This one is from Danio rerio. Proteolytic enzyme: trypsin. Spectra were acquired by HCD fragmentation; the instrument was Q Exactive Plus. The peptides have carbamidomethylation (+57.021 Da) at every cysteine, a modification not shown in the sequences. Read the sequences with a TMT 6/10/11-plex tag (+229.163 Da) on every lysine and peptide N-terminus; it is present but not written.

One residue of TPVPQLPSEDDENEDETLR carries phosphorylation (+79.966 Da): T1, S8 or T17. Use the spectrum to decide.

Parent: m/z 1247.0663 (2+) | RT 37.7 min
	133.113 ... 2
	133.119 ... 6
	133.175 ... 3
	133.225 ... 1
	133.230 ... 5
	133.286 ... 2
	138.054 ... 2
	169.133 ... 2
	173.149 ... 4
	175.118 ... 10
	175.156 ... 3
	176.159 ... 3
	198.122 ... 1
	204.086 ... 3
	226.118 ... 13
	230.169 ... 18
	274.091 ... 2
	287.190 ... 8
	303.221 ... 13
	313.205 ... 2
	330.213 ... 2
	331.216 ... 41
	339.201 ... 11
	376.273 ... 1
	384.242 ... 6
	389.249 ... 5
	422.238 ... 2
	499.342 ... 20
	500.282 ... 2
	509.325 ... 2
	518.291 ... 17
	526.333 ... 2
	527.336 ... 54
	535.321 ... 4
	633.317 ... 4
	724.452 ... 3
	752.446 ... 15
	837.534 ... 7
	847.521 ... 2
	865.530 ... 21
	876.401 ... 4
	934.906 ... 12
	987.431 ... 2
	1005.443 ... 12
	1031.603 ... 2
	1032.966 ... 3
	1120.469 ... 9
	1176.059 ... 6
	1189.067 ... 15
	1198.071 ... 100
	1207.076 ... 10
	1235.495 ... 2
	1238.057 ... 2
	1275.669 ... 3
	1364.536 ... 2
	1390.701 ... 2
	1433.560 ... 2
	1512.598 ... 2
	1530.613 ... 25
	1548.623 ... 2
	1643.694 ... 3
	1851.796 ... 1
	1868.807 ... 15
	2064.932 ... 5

b1 at 331.216, b3 at 527.336 and b6 at 865.530 can be explained by S8 but not by T1. Placement on S8 fits y4 at 518.291, y8 at 1005.443 and y9 at 1120.469; placement on T17 does not. Site assignment: S8 (TPVPQLPS(ph)EDDENEDETLR).

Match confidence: 99%
Marked peaks: 175.118 = y1, 198.122 = internal-PQ-CO, 226.118 = internal-PQ, 230.169 = cleaved tag, 303.221 = a1, 331.216 = b1, 339.201 = internal-PQL, 389.249 = y3, 422.238 = internal-PVPQ, 499.342 = a3, 500.282 = y4-H2O, 509.325 = b3-H2O, 518.291 = y4, 527.336 = b3, 535.321 = internal-PVPQL, 633.317 = y5, 724.452 = a5, 752.446 = b5, 837.534 = a6, 847.521 = b6-H2O, 865.530 = b6, 876.401 = y7, 934.906 = y16-H3PO4²⁺, 987.431 = y8-H2O, 1005.443 = y8, 1031.603 = b8-H3PO4, 1032.966 = y18-H3PO4²⁺, 1120.469 = y9, 1198.071 = prec-H3PO4²⁺, 1235.495 = y10, 1238.057 = prec-H2O²⁺, 1275.669 = b10-H3PO4, 1364.536 = y11, 1390.701 = b11-H3PO4, 1433.560 = y12-H3PO4, 1530.613 = y13-H3PO4, 1643.694 = y14-H3PO4, 1868.807 = y16-H3PO4, 2064.932 = y18-H3PO4